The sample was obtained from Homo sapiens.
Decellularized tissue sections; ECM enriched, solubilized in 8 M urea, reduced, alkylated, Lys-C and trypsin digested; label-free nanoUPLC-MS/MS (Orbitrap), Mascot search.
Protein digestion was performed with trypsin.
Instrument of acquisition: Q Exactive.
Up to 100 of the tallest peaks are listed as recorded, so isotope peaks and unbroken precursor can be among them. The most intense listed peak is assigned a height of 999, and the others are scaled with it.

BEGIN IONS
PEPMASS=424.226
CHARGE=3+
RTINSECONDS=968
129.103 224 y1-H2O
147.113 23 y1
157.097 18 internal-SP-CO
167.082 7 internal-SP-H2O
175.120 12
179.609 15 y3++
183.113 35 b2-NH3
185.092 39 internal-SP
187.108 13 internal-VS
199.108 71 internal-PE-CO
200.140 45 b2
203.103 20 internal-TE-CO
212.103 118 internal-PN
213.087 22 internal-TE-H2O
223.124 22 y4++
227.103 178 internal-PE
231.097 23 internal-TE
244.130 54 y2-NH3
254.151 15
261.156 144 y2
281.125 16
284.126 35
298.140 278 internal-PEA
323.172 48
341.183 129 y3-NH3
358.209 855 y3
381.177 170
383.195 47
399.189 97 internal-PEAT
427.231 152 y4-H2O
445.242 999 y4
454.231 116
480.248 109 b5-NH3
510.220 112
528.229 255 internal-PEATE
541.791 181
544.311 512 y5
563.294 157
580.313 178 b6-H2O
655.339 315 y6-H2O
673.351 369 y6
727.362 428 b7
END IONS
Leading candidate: AKPEATEVSPNK
Estimated confidence: high, 99%
PTMs: none; Chemical formula: C54H91N15O20; Share of listed intensity explained: 86%; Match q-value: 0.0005; Protein's organism: Homo sapiens; Measured neutral mass: 1269.656 Da